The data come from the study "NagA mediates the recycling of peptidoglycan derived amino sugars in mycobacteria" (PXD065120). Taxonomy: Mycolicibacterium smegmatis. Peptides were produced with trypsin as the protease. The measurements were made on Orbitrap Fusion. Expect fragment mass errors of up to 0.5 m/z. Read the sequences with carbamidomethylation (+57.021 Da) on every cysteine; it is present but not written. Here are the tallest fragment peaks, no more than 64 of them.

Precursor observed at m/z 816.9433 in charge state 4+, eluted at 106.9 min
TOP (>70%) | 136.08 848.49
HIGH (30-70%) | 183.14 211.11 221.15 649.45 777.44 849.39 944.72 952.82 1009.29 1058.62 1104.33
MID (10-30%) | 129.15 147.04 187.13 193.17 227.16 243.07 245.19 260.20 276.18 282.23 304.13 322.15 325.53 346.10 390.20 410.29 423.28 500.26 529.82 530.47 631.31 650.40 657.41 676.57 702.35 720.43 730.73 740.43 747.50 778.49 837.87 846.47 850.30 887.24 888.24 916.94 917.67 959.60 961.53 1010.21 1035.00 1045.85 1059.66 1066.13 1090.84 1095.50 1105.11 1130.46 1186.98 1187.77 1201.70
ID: YGTLTDELLEIIAHRPDLGVPLAGAPEYLK, 99%
Formula: C150H238N36O45
Calculated monoisotopic mass: 3263.7442 Da
Precursor mass error: -0.0 ppm
Explained intensity: 56%
Backbone bonds with an ion: 16 of 29
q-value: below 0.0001
Observed mass: 3263.744 Da
Residues the ladder does not order: Y1-G2, L4-L8, E10-I11, H14-V20, P26-E27
Peak annotations:
* 147.04 = y1
* 260.20 = y2
* 423.28 = y3
* 649.45 = y5
* 720.43 = y6
* 777.44 = y7
* 848.49 = y8
* 961.53 = y9
* 1058.62 = y10
* 529.82 = y10^2
* 916.94 = y17^2
* 952.82 = y18^2
* 1009.29 = y19^2
* 1130.46 = y21^2
* 1186.98 = y22^2
* 221.15 = b2
* 322.15 = b3
* 1104.33 = b20^2
* 129.15 = y1-H2O
* 304.13 = b3-H2O
* 193.17 = a2
* 136.08 = immonium Y
* 650.40 = y5 13C
* 778.49 = y7 13C
* 849.39 = y8 13C
* 1059.66 = y10 13C